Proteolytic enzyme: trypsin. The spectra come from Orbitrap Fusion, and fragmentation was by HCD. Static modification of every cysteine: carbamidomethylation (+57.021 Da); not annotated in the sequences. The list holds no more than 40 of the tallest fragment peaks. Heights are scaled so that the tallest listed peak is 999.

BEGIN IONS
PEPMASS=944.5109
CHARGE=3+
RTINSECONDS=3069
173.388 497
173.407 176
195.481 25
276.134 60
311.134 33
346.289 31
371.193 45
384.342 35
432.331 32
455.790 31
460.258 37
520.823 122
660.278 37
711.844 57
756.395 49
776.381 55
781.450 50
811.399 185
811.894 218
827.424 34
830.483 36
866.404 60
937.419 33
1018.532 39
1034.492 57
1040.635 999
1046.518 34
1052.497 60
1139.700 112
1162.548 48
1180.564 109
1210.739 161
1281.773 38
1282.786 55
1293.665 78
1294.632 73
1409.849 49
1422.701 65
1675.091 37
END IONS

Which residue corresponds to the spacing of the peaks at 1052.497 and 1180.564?
Gap 128.067: glutamine (Q), residue mass 128.059.

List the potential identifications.
FQALDQYSVQIEQAAVPLLQTEVLK, 0.99

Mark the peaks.
276.134 (b2), 371.193 (int(QIE)), 460.258 (b4), 520.823 (y9++), 830.483 (y7), 866.404 (b7), 1034.492 (b9-H2O), 1040.635 (y9), 1052.497 (b9), 1139.700 (y10), 1162.548 (b10-H2O), 1180.564 (b10), 1210.739 (y11), 1281.773 (y12), 1282.786 (y12 13C), 1293.665 (b11), 1409.849 (y13), 1422.701 (b12)

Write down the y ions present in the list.
y7, y9, y10, y11, y12 and y13.

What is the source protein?
FMN-binding domain protein (FEAC_11790, A0A0D8FUT5), residues 94 to 118.

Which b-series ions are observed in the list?
b2, b4, b7, b9, b10, b11 and b12.